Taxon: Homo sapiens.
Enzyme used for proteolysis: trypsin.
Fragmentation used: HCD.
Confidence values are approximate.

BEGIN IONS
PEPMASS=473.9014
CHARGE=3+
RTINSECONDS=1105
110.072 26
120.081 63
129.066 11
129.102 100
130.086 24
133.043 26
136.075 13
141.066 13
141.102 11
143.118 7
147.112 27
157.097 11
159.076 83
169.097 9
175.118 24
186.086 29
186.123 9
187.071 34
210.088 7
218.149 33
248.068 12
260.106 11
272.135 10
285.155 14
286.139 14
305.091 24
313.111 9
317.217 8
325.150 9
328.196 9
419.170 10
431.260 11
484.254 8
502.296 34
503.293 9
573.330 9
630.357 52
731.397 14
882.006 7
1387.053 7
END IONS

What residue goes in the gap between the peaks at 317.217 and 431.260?
The residue mass of asparagine (N) is 114.043, which matches the gap of 114.043.

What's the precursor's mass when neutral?
First m/z − 1.00728, then × 3: 1418.682 Da.

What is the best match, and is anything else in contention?
DAVC(cam)SGVTGAANVAK
Reliability: near certain, 99%

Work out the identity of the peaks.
[(129.066, "int(GA)"), (129.102, "y1-H2O"), (130.086, "y1-NH3"), (133.043, "imm. C(cam)"), (147.112, "y1"), (157.097, "int(GV)"), (159.076, "a2"), (186.086, "int(AN)"), (187.071, "b2"), (218.149, "y2"), (248.068, "int(C(cam)S)"), (260.106, "int(VC(cam))"), (285.155, "int(ANV)"), (286.139, "b3"), (305.091, "int(C(cam)SG)"), (317.217, "y3"), (431.260, "y4"), (502.296, "y5"), (573.330, "y6"), (630.357, "y7"), (731.397, "y8")]

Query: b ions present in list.
b2 and b3.

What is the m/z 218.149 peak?
The peak at m/z 218.149 is assigned to y2, which represents the last 2 residues (AK), charge 1+.